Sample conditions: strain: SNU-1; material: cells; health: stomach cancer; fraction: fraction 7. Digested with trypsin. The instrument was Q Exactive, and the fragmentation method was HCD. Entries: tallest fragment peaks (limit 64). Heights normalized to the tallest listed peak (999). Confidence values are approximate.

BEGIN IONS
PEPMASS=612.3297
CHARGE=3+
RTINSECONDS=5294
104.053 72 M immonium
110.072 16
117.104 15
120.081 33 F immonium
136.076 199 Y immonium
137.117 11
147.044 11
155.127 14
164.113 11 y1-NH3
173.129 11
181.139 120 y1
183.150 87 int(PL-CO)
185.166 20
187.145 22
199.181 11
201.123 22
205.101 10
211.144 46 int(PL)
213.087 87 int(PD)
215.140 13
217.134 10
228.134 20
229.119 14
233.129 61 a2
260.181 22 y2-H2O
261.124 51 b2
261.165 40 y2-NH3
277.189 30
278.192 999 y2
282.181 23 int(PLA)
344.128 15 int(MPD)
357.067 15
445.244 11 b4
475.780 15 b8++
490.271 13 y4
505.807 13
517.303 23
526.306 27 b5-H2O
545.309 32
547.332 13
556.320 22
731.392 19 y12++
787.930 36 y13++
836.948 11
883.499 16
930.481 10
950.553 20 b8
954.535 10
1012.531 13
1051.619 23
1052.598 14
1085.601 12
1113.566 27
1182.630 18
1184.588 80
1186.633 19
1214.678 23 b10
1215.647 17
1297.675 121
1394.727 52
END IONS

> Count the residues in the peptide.
Its length is 15 residues.

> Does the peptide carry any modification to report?
Yes; a heavy SILAC label on R6 and a heavy SILAC label on R15.

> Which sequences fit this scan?
YPLAVR[Label:13C(6)]PFYTMPDPR[Label:13C(6)] (99%)

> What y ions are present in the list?
y1, y2, y4, y12 and y13.